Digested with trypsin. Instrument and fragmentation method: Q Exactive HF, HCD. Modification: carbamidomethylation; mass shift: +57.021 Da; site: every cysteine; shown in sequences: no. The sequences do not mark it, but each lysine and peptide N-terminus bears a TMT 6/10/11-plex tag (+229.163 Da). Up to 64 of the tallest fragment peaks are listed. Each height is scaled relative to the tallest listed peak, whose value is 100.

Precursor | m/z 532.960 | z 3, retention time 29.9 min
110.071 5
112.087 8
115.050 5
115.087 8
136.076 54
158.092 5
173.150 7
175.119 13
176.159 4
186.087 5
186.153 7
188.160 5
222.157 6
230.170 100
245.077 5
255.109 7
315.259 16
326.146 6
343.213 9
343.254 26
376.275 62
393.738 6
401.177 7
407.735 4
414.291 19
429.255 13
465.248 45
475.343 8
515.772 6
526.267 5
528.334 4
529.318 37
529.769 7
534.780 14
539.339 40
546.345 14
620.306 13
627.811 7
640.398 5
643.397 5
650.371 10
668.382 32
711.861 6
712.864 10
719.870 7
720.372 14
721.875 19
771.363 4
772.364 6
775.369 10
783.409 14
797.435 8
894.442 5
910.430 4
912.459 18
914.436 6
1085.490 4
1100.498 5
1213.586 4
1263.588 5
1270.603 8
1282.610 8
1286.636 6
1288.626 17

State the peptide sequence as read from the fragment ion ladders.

Converting the precursor at m/z 532.960 (3+) to neutral mass gives 1595.858 Da.

For the y series, read from the C-terminus and start from water plus a proton (19.018):
y1 376.275: +357.257 = K(+229.16)
y2 539.339: +163.064 = Y
y3 668.382: +129.043 = E
y4 783.409: +115.027 = D
y5 912.459: +129.050 = E
Beyond the last y ion, up to the whole peptide (MH+): 684.41 = an unread stretch

b series, read from the N-terminus, starting from a proton (1.007):
b1 343.254: +342.247 = L/I with the terminal +229.16
b2 414.291: +71.037 = A
b3 529.318: +115.027 = D

Between the cleavages of b 529.318 and y 912.459, by the precursor mass: 156.10 = R

It matches IADREDEYK, which is 1595.856 Da by calculation. The mass differences alone cannot distinguish L from I.

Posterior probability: 99%
Fragment matches: 112.087 (Imm-R-NH3); 136.076 (Imm-Y); 230.170 (cleaved tag); 245.077 (internal-ED); 315.259 (a1); 343.213 (b4++); 343.254 (b1); 376.275 (y1); 401.177 (internal-DRE); 407.735 (b5++); 414.291 (b2); 465.248 (b6++); 526.267 (y6-NH3++); 529.318 (b3); 529.769 (b7++); 534.780 (y6++); 539.339 (y2); 627.811 (y8++); 650.371 (y3-H2O); 668.382 (y3); 783.409 (y4); 797.435 (b5-NH3); 894.442 (y5-H2O); 912.459 (y5)